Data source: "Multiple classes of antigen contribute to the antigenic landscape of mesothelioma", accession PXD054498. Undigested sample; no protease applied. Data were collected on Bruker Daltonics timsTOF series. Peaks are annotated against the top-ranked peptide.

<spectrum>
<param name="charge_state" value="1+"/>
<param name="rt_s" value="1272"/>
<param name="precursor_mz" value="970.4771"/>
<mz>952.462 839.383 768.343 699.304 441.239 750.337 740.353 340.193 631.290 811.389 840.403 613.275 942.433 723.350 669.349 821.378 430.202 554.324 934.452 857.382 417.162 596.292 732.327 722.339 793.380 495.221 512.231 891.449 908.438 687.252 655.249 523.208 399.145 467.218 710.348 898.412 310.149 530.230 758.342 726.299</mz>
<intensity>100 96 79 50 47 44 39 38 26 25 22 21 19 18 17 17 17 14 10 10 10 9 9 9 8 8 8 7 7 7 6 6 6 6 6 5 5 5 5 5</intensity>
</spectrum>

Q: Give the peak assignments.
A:
m/z 952.462: precursor-H2O
m/z 839.383: b8
m/z 768.343: b7
m/z 441.239: y4
m/z 750.337: b7-H2O
m/z 740.353: a7
m/z 340.193: y3
m/z 631.290: b6
m/z 811.389: a8
m/z 613.275: b6-H2O
m/z 669.349: y6
m/z 821.378: b8-H2O
m/z 554.324: y5
m/z 417.162: b4
m/z 512.231: b5-H2O
m/z 399.145: b4-H2O
m/z 467.218: internal DITH
m/z 310.149: internal THA
m/z 530.230: b5

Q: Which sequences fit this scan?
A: ETADITHAL (prob. 99%)